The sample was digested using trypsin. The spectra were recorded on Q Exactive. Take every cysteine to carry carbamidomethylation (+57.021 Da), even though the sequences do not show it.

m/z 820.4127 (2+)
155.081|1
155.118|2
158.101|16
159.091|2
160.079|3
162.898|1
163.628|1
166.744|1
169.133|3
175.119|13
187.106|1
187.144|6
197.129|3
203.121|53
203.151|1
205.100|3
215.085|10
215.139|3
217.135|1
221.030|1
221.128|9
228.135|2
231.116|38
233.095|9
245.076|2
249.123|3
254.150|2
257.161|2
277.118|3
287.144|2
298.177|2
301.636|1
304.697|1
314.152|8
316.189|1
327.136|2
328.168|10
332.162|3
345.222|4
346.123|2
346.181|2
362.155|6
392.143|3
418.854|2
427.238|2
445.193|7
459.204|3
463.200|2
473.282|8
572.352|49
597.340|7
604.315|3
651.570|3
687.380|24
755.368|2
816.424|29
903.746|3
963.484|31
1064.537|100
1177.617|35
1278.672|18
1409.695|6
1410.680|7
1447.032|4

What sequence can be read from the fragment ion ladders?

At charge 2+, a precursor m/z of 820.4127 gives a neutral mass of 1638.811 Da.

y series, read from the C-terminus, starting from water plus a proton (19.018):
y1 175.119: +156.101 = R
y3 345.222: +170.103 = a gap, perhaps A + V, or G + L/I
y4 473.282: +128.060 = Q
y5 572.352: +99.070 = V
y6 687.380: +115.028 = D
y7 816.424: +129.044 = E
y8 963.484: +147.060 = F
y9 1064.537: +101.053 = T
y10 1177.617: +113.080 = L/I
y11 1278.672: +101.055 = T
y12 1409.695: +131.023 = M
From the last y ion to the intact peptide (MH+): 230.12 = a gap, perhaps M + V

b series | from N-terminus | start H+ (1.007):
b2 231.116: +230.109 = a gap, perhaps E + T, or M + V
b3 362.155: +131.039 = M
b4 463.200: +101.045 = T

Sequence with mass gaps: [230.109]MTLTFEDVQ[170.103]R. L stands for leucine or isoleucine, which have the same mass.

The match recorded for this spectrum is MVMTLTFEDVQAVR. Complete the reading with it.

MV accounts for the 230.109 gap (calc. 230.109).
AV accounts for the 170.103 gap (calc. 170.106).
The peptide's calculated mass is 1638.811 Da.

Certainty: 99%
Peak assignments:
| m/z | ion |
|---|---|
| 175.119 | y1 |
| 187.144 | internal TL-CO |
| 197.129 | internal TL-H2O |
| 203.121 | a2 |
| 205.100 | internal MT-CO |
| 215.085 | internal MT-H2O |
| 215.139 | internal TL |
| 221.128 | internal TF-CO |
| 228.135 | internal VQ |
| 231.116 | b2 |
| 233.095 | internal MT |
| 245.076 | internal ED |
| 249.123 | internal TF |
| 257.161 | y2-NH3 |
| 277.118 | internal FE |
| 298.177 | internal TLT-H2O |
| 314.152 | internal VMT-H2O |
| 316.189 | internal TLT |
| 328.168 | internal MTL-H2O |
| 332.162 | internal VMT |
| 345.222 | y3 |
| 346.181 | internal MTL |
| 362.155 | b3 |
| 392.143 | internal FED |
| 445.193 | b4-H2O |
| 463.200 | b4 |
| 473.282 | y4 |
| 572.352 | y5 |
| 687.380 | y6 |
| 816.424 | y7 |
| 963.484 | y8 |
| 1064.537 | y9 |
| 1177.617 | y10 |
| 1278.672 | y11 |
| 1409.695 | y12 |